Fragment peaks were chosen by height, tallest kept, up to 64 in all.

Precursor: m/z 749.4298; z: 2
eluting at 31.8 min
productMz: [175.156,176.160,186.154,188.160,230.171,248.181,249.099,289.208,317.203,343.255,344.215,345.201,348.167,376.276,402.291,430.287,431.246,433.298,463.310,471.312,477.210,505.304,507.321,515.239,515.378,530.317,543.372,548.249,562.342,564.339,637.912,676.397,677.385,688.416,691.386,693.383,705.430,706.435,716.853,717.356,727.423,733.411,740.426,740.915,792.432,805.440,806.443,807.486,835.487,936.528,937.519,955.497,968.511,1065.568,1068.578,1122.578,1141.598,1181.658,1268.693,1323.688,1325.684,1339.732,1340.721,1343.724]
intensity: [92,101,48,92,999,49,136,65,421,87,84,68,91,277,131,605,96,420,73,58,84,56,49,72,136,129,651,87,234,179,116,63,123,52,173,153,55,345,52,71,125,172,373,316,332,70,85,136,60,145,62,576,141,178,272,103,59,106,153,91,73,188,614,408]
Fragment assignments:
mz,ion
376.276,y1
433.298,y2
562.342,y3
691.386,y4
792.432,y5
955.497,y6
1068.578,y7
1181.658,y8
317.203,b1
430.287,b2
543.372,b3
706.435,b4
807.486,b5
936.528,b6
1065.568,b7
289.208,a1
402.291,a2
515.378,a3
740.426,parent-H2O(2+)
740.915,parent-NH3(2+)
230.171,tag ion
Top hit: (tmt)-SLIYTEEGK(tmt)
Estimated probability: 0.99
Other possibilities: nothing close
Error: -2.8 ppm | Bond coverage: 8 of 8 | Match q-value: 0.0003 | Protein: Netrin-G1 (Ntng1, Q8R4G0) | Location: 35-43 | Taxon: Mus musculus | Measured neutral mass: 1496.845 Da | Residues whose order the peaks leave open: none

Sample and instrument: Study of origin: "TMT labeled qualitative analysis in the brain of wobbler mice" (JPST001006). Sample: Mus musculus. Sample details: material: brain; tmt mix: wobbler and wild type; fraction: 12. The protein sample was treated with trypsin for digestion. Source instrument: Q Exactive.